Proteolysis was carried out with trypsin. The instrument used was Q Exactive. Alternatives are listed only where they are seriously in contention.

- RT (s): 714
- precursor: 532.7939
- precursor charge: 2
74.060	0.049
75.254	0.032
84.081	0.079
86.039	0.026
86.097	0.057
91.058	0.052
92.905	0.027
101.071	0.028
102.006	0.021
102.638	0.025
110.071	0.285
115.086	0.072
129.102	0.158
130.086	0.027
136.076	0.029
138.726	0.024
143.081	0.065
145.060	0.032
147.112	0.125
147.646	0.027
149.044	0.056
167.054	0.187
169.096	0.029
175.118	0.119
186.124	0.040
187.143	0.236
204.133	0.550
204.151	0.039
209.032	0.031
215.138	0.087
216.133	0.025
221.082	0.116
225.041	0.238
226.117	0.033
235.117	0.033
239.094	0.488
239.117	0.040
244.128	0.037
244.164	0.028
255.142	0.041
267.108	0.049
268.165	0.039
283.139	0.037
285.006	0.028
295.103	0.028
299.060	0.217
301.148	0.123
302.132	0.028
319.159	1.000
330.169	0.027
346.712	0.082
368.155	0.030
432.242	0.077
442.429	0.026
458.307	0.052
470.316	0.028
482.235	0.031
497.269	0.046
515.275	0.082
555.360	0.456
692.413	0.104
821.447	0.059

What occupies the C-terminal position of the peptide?
That is arginine (R).

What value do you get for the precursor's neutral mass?
1063.573 Da, found by subtracting 1.00728 from the m/z and multiplying the difference by 2.

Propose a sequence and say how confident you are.
AATEHPAVLR
Match confidence: 0.99

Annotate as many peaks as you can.
555.360 (y5), 110.071 (imm(H)), 175.118 (y1), 692.413 (y6), 346.712 (y6++), 115.086 (a2), 143.081 (b2), 86.097 (imm(L/I)), 458.307 (y4), 74.060 (imm(T)), 268.165 (int. PAV), 244.128 (b3), 226.117 (b3-H2O), 368.155 (int. TEH), 302.132 (int. ATE), 216.133 (a3)